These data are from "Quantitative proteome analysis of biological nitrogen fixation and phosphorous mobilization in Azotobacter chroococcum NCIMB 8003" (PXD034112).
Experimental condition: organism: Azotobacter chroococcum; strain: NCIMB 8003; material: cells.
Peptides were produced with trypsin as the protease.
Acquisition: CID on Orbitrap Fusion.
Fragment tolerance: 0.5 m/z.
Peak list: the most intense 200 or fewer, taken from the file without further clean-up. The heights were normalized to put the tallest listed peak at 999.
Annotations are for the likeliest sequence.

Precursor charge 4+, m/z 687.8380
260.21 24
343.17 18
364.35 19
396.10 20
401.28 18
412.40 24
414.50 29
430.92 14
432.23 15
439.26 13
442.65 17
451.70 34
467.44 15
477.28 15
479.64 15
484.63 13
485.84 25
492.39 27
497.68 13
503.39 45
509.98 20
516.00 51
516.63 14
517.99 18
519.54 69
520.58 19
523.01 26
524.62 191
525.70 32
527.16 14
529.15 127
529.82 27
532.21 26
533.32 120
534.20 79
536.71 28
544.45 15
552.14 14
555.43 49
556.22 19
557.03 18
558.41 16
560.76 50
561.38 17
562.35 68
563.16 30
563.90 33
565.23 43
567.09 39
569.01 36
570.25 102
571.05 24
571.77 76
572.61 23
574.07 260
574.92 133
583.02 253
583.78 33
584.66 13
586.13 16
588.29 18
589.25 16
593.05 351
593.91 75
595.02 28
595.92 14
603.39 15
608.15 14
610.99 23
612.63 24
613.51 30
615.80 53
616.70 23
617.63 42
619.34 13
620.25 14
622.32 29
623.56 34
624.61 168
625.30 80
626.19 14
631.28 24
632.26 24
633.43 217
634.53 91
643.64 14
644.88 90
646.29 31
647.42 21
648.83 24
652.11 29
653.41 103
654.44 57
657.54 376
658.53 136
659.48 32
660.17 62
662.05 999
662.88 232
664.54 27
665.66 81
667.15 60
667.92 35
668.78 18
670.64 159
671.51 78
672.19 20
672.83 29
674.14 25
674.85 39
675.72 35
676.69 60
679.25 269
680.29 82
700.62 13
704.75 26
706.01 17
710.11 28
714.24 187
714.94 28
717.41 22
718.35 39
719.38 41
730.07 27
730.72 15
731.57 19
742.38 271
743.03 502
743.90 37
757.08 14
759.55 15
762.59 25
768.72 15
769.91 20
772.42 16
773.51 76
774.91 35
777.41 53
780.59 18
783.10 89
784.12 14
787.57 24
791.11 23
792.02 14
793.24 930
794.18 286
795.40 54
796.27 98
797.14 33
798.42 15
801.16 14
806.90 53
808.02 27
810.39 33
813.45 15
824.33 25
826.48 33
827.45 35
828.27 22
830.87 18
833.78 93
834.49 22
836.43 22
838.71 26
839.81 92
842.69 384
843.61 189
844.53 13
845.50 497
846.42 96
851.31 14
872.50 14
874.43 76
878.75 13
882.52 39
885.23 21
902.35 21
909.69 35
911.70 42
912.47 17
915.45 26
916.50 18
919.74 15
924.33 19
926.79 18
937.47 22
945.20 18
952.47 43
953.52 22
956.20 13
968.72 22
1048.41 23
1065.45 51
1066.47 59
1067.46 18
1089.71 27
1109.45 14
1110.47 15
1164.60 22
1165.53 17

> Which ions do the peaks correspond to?
529.15,y14(3+)
533.32,b9(2+) or a5
583.02,b10(2+)
593.05,y10(2+)
633.43,b11(2+)
657.54,y11(2+)
662.05,b12(2+)
714.24,y12(2+)
717.41,b6
742.38,y13(2+)
783.10,b14(2+)
793.24,y14(2+)
842.69,y15(2+)
845.50,b7
846.42,b7 M+1
902.35,b8
1065.45,b9
1164.60,b10
1165.53,b10 M+1

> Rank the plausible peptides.
NTDTERQGYVTGLEPGTSFSYNRR 99%

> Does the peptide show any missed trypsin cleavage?
Cleavage was missed after R6 and R23, for a total of 2.

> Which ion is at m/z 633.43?
The ion b11(2+) gives the peak at m/z 633.43; it corresponds to the first 11 residues (NTDTERQGYVT), charge 2+.

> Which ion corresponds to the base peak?
The peak at m/z 662.05 comes from b12(2+), that is, the first 12 residues (NTDTERQGYVTG), charge 2+.